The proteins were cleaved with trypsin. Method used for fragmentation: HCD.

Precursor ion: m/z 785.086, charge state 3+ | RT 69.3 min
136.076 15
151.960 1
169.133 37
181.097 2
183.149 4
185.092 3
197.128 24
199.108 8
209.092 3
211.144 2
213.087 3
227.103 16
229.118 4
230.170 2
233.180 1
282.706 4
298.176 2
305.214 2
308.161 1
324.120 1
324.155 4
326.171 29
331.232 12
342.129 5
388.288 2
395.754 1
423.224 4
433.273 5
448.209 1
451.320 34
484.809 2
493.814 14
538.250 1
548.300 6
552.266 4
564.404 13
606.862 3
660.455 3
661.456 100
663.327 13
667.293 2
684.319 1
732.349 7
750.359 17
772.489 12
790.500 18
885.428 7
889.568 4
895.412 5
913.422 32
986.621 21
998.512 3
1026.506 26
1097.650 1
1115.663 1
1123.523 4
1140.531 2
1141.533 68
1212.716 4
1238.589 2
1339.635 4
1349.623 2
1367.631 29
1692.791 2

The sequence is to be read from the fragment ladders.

Precursor: m/z 785.086; charge: 3+; neutral mass: 2352.236 Da.

y series from the C-terminal end, starting value H2O + H+ (19.018):
y1 451.320: +432.302 = K(+304.21)
y2 564.404: +113.084 = L/I
y3 661.456: +97.052 = P
y4 790.500: +129.044 = E
y5 889.568: +99.068 = V
y6 986.621: +97.053 = P
y7 1115.663: +129.042 = E
y8 1212.716: +97.053 = P
From the last y ion to the intact peptide (MH+): 1140.53 = an unassigned stretch

b ions read from the N-terminal end; the starting point is a proton (1.007):
b1 433.273: +432.266 = Q with the terminal +304.21
b2 548.300: +115.027 = D
b3 663.327: +115.027 = D
b4 750.359: +87.032 = S
b5 913.422: +163.063 = Y
b6 1026.506: +113.084 = L/I
b7 1141.533: +115.027 = D
b8 1238.589: +97.056 = P
b9 1367.631: +129.042 = E
b? 1692.791: +325.160 = an unassigned stretch
Mass difference, last b ion to MH+ minus H2O: 642.44 = an unassigned stretch

The assignment is (tmtpro)-QDDSYIDPEPVEPLK(tmtpro), and calculation gives its mass as 2352.235 Da. The ladders do not distinguish L from I.

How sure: 99%
Peaks accounted for: 136.076 immonium Y; 169.133 int(PV-CO); 183.149 int(PL-CO); 185.092 int(DP-CO); 197.128 int(PV); 199.108 int(PE-CO); 209.092 int(PE-H2O); 211.144 int(PL); 213.087 int(DP); 227.103 int(PE); 229.118 int(ID); 282.706 y2^2; 305.214 cleaved tag; 324.120 int(DPE-H2O); 324.155 int(PEP); 326.171 int(IDP); 331.232 y3^2; 342.129 int(DPE); 395.754 y4^2; 423.224 int(PEPV); 433.273 b1; 451.320 y1; 484.809 y6-H2O^2; 493.814 y6^2; 548.300 b2; 552.266 int(PEPVE); 564.404 y2; 606.862 y8^2; 661.456 y3; 663.327 b3; 732.349 b4-H2O; 750.359 b4; 772.489 y4-H2O; 790.500 y4; 885.428 a5; 889.568 y5; 895.412 b5-H2O; 913.422 b5; 986.621 y6; 998.512 a6; 1026.506 b6; 1097.650 y7-H2O; 1115.663 y7; 1123.523 b7-H2O; 1141.533 b7; 1212.716 y8; 1238.589 b8; 1339.635 a9; 1349.623 b9-H2O; 1367.631 b9; 1692.791 b12